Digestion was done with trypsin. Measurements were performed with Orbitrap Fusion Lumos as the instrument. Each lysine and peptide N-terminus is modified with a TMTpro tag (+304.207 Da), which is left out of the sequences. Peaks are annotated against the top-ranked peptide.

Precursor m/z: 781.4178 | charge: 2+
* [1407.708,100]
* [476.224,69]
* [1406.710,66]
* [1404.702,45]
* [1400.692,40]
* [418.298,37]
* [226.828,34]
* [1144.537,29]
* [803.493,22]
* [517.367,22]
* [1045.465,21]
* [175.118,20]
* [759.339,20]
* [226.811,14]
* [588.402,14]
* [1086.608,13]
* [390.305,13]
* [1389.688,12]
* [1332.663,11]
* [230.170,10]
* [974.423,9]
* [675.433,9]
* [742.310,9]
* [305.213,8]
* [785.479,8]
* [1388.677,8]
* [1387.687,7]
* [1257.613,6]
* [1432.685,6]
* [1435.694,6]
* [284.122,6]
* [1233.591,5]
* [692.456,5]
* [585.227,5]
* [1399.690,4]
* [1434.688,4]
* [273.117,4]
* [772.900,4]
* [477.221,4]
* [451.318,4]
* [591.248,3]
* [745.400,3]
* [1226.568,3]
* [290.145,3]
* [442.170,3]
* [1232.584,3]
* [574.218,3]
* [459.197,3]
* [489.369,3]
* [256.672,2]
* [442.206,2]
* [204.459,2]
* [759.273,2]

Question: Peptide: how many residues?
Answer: Length: 11 residues.

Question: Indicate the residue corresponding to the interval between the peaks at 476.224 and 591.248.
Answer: The gap amounts to 115.024; the matching residue is aspartate (D) at residue mass 115.027.

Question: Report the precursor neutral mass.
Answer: The value is 1560.821 Da, the product of (m/z − 1.00728) and 2.

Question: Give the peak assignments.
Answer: y1+ = 175.118; y2-NH3+ = 273.117; internal PAD = 284.122; y2+ = 290.145; intact tag = 305.213; a1+ = 390.305; b1+ = 418.298; y3-NH3+ = 459.197; y3+ = 476.224; a2+ = 489.369; b2+ = 517.367; internal PADWD = 585.227; b3+ = 588.402; y4+ = 591.248; b4+ = 675.433; y6-NH3+ = 742.310; y6+ = 759.339; prec-NH3++ = 772.900; b5-H2O+ = 785.479; b5+ = 803.493; y8+ = 974.423; y9+ = 1045.465; b8+ = 1086.608; y10+ = 1144.537

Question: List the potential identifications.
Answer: LVASQPADWDR, probability 99%

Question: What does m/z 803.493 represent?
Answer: The ion at m/z 803.493 is b5+, corresponding to the first 5 residues (LVASQ), charge 1+.

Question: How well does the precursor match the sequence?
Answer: The computed m/z is 781.4183; the error is therefore -0.7 ppm.

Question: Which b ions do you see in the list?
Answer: b1, b2, b3, b4, b5 and b8.